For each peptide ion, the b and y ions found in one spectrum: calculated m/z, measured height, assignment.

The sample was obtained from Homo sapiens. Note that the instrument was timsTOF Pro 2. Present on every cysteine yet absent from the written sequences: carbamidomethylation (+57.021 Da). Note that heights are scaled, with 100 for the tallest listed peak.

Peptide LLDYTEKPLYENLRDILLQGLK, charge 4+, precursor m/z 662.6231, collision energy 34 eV
227.1754 25 b2
317.2183 18 y3
342.2024 14 b3
432.2291 24 b7^2
445.2769 30 y4
505.2657 13 b4
558.3610 12 y5
641.8957 20 y11^2
671.4451 21 y6
706.4170 17 y12^2
784.5291 23 y7
787.9487 28 y13^2
844.4907 25 y14^2
863.4509 16 b7
874.9645 26 b14^2
893.0171 100 y15^2
899.5560 16 y8
932.4780 23 b15^2
957.0646 28 y16^2
989.0200 19 b16^2
1021.5859 42 y17^2
1045.5620 20 b17^2
1055.6571 11 y9
1072.1097 16 y18^2
1073.5878 9 b9
1153.6414 7 y19^2
1211.1548 13 y20^2

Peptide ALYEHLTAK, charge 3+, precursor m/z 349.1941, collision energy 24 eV
218.1499 95 y2
285.1739 100 y5^2
319.1976 64 y3
431.2269 16 y7^2
432.2816 32 y4
450.2347 50 b8^2
569.3406 46 y5
698.3832 68 y6
861.4465 62 y7

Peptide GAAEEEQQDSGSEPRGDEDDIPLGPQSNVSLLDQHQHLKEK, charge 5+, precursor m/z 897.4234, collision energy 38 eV
276.1554 85 y2
587.2308 53 b6
638.3439 21 y10^2
654.3933 39 y5
888.4736 80 y15^2
1001.0292 61 y17^2
1029.5399 100 y18^2
1045.4069 38 b10
1051.9045 59 b20^2
1086.0820 79 y19^2
1108.4465 89 b21^2
1134.6084 71 y20^2

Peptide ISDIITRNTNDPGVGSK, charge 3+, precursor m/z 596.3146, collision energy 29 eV
201.1234 12 b2
316.1503 37 b3
429.2344 39 b4
507.7826 75 b9^2
542.3184 26 b5
544.3090 52 y6
564.8040 49 b10^2
572.7889 30 y11^2
622.3175 57 b11^2
623.3127 83 y12^2
659.3359 38 y7
679.8548 52 y13^2
736.3968 100 y14^2
773.3788 28 y8
793.9103 82 y15^2
837.4263 83 y16^2
874.4265 28 y9
988.4694 43 y10

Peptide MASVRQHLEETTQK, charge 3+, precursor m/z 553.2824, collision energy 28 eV
275.1714 33 y2
376.2191 37 y3
405.7056 51 b7^2
462.2476 44 b8^2
477.2668 27 y4
526.7689 51 b9^2
545.2864 64 b5
557.2804 29 y9^2
591.2902 42 b10^2
606.3093 51 y5
635.3309 36 y10^2
641.8141 41 b11^2
673.3450 22 b6
684.8651 31 y11^2
692.3379 33 b12^2
728.3812 100 y12^2
735.3519 41 y6
756.3672 45 b13^2
763.8997 69 y13^2
810.4039 58 b7
848.4360 41 y7
923.4880 30 b8
985.4949 25 y8
1052.5305 27 b9

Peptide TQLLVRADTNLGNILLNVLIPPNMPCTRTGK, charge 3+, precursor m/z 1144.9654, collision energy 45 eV
629.8052 54 y11^2
686.3472 100 y12^2
782.4883 86 b7
819.4141 92 y7
868.5069 81 b16^2
925.5283 98 b17^2
975.0626 97 b18^2
1088.1466 60 b20^2
1161.5503 47 y10
1258.6031 50 y11
1371.6871 53 y12